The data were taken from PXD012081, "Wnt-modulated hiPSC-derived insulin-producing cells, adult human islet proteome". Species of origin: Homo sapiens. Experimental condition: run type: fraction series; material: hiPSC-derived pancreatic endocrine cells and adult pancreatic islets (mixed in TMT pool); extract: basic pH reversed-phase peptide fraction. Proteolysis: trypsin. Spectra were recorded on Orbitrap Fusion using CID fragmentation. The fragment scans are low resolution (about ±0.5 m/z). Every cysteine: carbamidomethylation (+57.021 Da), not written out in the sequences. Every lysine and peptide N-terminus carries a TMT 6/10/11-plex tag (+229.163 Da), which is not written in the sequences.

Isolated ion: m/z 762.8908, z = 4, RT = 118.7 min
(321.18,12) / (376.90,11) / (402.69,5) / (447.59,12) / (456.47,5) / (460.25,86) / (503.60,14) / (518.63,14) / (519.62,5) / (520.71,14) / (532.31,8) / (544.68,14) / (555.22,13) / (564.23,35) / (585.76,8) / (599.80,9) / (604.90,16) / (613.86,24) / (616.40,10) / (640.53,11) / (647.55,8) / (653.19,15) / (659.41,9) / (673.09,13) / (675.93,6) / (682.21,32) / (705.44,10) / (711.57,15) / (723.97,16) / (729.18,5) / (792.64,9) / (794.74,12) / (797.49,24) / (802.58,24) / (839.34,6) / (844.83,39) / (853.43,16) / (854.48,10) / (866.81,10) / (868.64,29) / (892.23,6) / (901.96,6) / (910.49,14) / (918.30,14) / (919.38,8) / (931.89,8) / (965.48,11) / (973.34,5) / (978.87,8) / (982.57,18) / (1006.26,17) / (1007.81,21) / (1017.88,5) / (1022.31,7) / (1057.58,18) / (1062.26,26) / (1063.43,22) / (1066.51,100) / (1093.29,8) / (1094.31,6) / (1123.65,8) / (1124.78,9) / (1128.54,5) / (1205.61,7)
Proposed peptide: TTAHYDPATEEFIIHSPDFEAAK (prob. 0.99)
Calculated mass: 3047.5282 Da | Explained intensity: 24% | Cleavages seen: 10 of 22 | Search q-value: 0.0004 | Taxon: Homo sapiens | Residues the ladder does not order: T1-Y5, A8-T9, I14-H15, P17-K23
Peak labels: [(1006.26, "y7"), (1093.29, "y8"), (729.18, "y11++"), (802.58, "y12++"), (866.81, "y13++"), (931.89, "y14++"), (1017.88, "y16++"), (1066.51, "y17++"), (1123.65, "y18++"), (918.30, "b6"), (853.43, "b13++"), (978.87, "b15++"), (919.38, "b6 iso1"), (1094.31, "y8 iso1")]